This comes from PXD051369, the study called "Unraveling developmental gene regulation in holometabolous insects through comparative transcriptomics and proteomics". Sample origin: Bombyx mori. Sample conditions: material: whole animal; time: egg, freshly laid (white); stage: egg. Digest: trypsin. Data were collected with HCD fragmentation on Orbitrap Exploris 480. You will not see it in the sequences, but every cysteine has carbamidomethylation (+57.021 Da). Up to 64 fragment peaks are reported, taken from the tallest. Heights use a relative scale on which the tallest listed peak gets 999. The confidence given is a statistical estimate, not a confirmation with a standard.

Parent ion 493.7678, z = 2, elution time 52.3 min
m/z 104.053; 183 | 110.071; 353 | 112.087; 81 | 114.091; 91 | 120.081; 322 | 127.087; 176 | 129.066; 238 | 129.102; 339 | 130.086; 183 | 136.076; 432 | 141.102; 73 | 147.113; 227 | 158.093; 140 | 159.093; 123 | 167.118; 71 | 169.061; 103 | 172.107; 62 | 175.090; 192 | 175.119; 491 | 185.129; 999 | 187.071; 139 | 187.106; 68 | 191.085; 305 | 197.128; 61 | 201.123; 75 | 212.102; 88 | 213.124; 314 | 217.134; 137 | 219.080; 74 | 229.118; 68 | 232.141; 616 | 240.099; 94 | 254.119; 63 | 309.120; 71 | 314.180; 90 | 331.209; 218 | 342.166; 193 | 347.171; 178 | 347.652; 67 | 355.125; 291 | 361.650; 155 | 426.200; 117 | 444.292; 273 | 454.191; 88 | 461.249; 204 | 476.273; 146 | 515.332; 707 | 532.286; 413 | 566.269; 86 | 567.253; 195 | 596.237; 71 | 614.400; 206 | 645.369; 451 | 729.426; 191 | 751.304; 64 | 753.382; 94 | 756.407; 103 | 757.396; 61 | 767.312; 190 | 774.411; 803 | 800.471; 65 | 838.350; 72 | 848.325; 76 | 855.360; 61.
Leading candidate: EGADVAIVGR (99%)
Modified residues: none | Calculated monoisotopic mass: 985.5193 Da | Intensity explained: 29% | Bond coverage: 8 of 9 | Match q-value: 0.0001 | Neutral mass: 985.521 Da
Assignments: 112.087 R-NH3 immonium, 158.093 y1-NH3, 169.061 b2-H2O, 175.119 y1, 187.071 b2, 232.141 y2, 240.099 b3-H2O, 314.180 y3-NH3, 331.209 y3, 355.125 b4-H2O, 444.292 y4, 454.191 b5-H2O, 515.332 y5, 614.400 y6, 729.426 y7, 800.471 y8